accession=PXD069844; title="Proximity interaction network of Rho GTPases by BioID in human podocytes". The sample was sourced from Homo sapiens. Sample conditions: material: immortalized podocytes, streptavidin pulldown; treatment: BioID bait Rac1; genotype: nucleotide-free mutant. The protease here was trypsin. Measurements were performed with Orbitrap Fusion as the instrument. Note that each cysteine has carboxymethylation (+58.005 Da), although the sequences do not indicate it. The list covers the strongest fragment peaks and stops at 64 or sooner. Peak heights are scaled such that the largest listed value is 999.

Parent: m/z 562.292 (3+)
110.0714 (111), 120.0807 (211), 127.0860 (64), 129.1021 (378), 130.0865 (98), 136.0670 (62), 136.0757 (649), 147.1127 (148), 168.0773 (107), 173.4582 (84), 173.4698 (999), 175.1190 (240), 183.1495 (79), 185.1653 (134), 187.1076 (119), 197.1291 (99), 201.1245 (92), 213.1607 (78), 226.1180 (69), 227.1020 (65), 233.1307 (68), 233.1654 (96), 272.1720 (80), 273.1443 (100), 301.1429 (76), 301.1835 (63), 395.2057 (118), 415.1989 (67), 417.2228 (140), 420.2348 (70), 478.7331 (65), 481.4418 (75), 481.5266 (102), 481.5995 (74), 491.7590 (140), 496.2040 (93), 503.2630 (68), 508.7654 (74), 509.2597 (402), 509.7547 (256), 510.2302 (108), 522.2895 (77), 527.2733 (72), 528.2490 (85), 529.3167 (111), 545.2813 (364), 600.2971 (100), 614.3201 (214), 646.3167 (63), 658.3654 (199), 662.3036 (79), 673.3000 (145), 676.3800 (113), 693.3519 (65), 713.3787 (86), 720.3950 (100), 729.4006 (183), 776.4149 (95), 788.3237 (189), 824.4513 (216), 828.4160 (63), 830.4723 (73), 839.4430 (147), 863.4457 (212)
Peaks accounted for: 175.1190 y1 +R; 417.2228 y3 +QN; 545.2813 y4 +Q; 273.1443 y4^2; 658.3654 y5 +L; 729.4006 y6 +A; 600.2971 b5; 713.3787 b6 +L; 828.4160 b7 +D; 478.7331 b8^2 +Q; 527.2733 y4-H2O; 528.2490 y4-NH3; 776.4149 y13-H2O^2; 226.1180 b2-H2O; 227.1020 b2-NH3
What it could be:
1) DKQEVLDQALQQNR - very high
Theoretical neutral mass: 1683.8540 Da
Bond coverage: 8 of 13
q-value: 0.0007
Species: Homo sapiens
Measured neutral mass: 1683.854 Da